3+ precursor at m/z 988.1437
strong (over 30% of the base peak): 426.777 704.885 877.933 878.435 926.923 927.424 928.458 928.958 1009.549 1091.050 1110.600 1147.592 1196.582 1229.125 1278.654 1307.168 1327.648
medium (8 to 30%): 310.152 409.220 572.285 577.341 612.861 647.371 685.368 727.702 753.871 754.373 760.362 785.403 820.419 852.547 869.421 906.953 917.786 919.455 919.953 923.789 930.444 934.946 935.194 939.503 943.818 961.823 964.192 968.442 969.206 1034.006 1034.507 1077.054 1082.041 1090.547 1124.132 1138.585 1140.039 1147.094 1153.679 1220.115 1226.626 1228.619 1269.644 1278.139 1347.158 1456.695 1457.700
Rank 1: (+304.21)-K(+304.21)DETAAS(+79.97)DC(+57.02)ADTPNILYVGPH
Estimated confidence: 0.99
Lower-ranked matches: n/a
PTMs: a TMTpro tag on the N-terminus, a TMTpro tag on K1, phosphorylation on S7 and carbamidomethylation on C9; Elemental formula: C112[13C]14H199N28[15N]4O45PS; Calculated mass: 2961.4076 Da; Precursor mass error: +0.5 ppm; Backbone bonds with an ion: 10 of 20; Order not shown by the fragments: K1-D2, E3-A5, S7-D8, C9-D11, P13-I15, G19-H21
Identified fragments:
* 310.152 = y3
* 409.220 = y4
* 572.285 = y5
* 685.368 = y6
* 1009.549 = y9
* 1110.600 = y10
* 1456.695 = y13
* 852.547 = b2
* 426.777 = b2^2+
* 1153.679 = b5
* 577.341 = b5^2+
* 612.861 = b6^2+
* 753.871 = b8^2+
* 926.923 = b11^2+
* 1278.654 = y12-H2O
* 647.371 = b7-H3PO4^2+
* 704.885 = b8-H3PO4^2+
* 820.419 = b10-H3PO4^2+
* 877.933 = b11-H3PO4^2+
* 928.458 = b12-H3PO4^2+
* 968.442 = b12-H2O^2+
* 1034.006 = b14-H3PO4^2+
* 1090.547 = b15-H3PO4^2+
* 1147.094 = b16-H3PO4^2+
* 1228.619 = b17-H3PO4^2+
* 754.373 = b8^2+ isotope
* 878.435 = b11-H3PO4^2+ isotope
* 927.424 = b11^2+ isotope
* 928.958 = b12-H3PO4^2+ isotope
* 1034.507 = b14-H3PO4^2+ isotope
* 1147.592 = b16-H3PO4^2+ isotope
* 1229.125 = b17-H3PO4^2+ isotope
* 1457.700 = y13 isotope

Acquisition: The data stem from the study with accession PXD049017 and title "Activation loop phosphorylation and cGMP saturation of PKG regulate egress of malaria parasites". Origin (species): Plasmodium falciparum 3D7. Sample details: strain: 3D7; material: schizonts; treatment: compound 2 for 2 h then washout for 15 min; extract: phosphopeptides (SMOAC TiO2 and Fe-NTA), high pH reversed-phase fraction; tmt mix: PKG-GFP control, pkg T695A and pkg T695E lines (rapamycin treated), 3 biological x 2 technical replicates; fraction: 4. Digestion enzyme: trypsin. Mass spectrometer Orbitrap Eclipse, fragmentation CID.